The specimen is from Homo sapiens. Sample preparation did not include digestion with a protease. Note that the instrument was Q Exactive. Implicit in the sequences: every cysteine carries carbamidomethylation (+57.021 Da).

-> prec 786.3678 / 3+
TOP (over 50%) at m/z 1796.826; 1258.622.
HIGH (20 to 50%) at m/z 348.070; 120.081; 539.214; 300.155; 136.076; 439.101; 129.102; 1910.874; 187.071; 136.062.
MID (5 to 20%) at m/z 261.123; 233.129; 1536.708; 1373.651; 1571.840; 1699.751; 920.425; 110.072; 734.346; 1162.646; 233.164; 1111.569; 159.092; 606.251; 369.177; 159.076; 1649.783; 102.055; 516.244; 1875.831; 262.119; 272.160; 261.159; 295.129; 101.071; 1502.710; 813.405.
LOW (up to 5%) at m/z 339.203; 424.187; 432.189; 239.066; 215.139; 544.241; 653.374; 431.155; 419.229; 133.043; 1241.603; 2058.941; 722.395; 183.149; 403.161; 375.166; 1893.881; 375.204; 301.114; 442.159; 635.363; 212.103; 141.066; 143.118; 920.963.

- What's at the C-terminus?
  E (glutamate).

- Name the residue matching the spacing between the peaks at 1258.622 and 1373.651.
  The spacing of 115.029 matches aspartate (D), whose residue mass is 115.027.

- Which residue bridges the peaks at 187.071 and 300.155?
  A difference of 113.084 is observed; it matches leucine or isoleucine (L/I), residue mass 113.084.

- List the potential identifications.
    GELFNPYYDPLQWKSSHFE - 99%

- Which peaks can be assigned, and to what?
  1796.826 y14, 1258.622 y10, 120.081 Imm-F, 539.214 internal-PYYD, 300.155 b3, 136.076 Imm-Y, 1910.874 y15, 187.071 b2, 261.123 internal-PY, 233.129 internal-PY-CO, 1536.708 y12, 1373.651 y11, 920.425 y7, 110.072 Imm-H, 734.346 y6, 233.164 internal-LF-CO, 159.092 Imm-W, 606.251 y5, 159.076 a2, 102.055 Imm-E, 262.119 internal-FN, 272.160 a3, 261.159 internal-LF, 295.129 y2, 101.071 Imm-Q, 339.203 internal-PLQ, 424.187 internal-PYY, 432.189 y3, 544.241 b5-NH3, 653.374 internal-PLQWK, 1241.603 y10-NH3, 375.166 internal-NPY, 375.204 internal-LFN, 442.159 internal-YYD, 212.103 internal-NP

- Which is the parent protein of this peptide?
  Secretogranin-1 (CHGB, P05060), residues 519 to 537.

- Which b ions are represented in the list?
  b2 and b3.